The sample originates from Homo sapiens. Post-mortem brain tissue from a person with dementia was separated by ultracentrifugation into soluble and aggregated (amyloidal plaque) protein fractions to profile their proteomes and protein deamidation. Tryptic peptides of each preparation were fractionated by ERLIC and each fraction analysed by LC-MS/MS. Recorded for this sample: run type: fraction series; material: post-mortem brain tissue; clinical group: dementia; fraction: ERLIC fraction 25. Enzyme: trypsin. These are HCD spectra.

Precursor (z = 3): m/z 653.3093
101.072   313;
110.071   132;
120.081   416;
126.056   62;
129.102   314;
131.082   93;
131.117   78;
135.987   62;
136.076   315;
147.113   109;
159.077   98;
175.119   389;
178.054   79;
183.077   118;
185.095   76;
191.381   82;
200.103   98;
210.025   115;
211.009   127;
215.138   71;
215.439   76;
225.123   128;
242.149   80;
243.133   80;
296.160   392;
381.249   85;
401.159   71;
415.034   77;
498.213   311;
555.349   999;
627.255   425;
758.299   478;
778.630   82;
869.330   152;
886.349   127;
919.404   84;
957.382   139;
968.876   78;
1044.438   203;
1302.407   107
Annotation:
  175.119 y1 +R
  498.213 y3 +YC[+57.0215]
  627.255 y4 +E
  758.299 y5 +M
  886.349 y6 +Q
  957.382 y7 +A
  1044.438 y8 +S
  242.149 b2 +IQ
  869.330 y6-NH3
  225.123 b2-NH3
  101.072 immonium Q
  136.076 immonium Y
Plausible peptides:
#1 IQKLESDVSAQMEYC[+57.0215]R selected as M+1 0.90
Elemental formula: C81H133N23O29S2 | Monoisotopic mass: 1955.9081 Da | Matched intensity: 42% | Backbone bonds with an ion: 8 of 15 | Protein: Fibrinogen beta chain (FGB, P02675) | Protein's organism: Homo sapiens | Observed mass: 1956.906 Da (M+1 peak)